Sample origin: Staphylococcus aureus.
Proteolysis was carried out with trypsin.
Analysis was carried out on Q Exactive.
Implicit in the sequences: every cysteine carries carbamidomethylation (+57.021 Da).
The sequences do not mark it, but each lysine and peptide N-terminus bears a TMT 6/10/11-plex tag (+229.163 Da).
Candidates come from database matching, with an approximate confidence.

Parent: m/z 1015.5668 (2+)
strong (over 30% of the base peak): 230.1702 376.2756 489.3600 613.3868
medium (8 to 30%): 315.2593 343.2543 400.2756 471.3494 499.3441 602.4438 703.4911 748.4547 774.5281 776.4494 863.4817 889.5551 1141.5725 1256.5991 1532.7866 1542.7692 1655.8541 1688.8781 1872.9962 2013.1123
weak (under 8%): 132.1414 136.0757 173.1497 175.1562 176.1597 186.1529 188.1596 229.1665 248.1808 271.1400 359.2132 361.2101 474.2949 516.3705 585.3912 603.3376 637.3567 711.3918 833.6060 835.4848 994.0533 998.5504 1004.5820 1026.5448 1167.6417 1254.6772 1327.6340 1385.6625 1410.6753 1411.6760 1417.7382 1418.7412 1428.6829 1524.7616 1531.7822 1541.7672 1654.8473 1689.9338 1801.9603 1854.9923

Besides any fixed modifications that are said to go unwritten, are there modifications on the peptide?
No modification to report.

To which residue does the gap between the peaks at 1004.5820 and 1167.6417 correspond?
The gap is 163.0597, which matches tyrosine (Y), residue mass 163.0633.

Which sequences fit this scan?
LGVNYSYDDATLLK
Est. probability: 99%

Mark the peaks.
136.0757 immonium Y; 230.1702 intact tag; 271.1400 int. GVN; 315.2593 a1; 343.2543 b1; 376.2756 y1; 400.2756 b2; 471.3494 a3; 489.3600 y2; 499.3441 b3; 585.3912 a4; 602.4438 y3; 613.3868 b4; 703.4911 y4; 748.4547 a5; 774.5281 y5; 776.4494 b5; 835.4848 a6; 863.4817 b6; 889.5551 y6; 998.5504 a7; 1004.5820 y7; 1026.5448 b7; 1141.5725 b8; 1167.6417 y8; 1254.6772 y9; 1256.5991 b9; 1327.6340 b10; 1410.6753 b11-H2O; 1417.7382 y10; 1428.6829 b11; 1531.7822 y11; 1541.7672 b12; 1654.8473 b13

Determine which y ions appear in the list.
y1, y2, y3, y4, y5, y6, y7, y8, y9, y10 and y11.

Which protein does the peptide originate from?
Pyrroline-5-carboxylate reductase (proC, Q99TZ0), residues 48 to 61.

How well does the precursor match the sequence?
Since the calculated m/z is 1015.5642, the error works out to +2.6 ppm.

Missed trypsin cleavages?
No, none.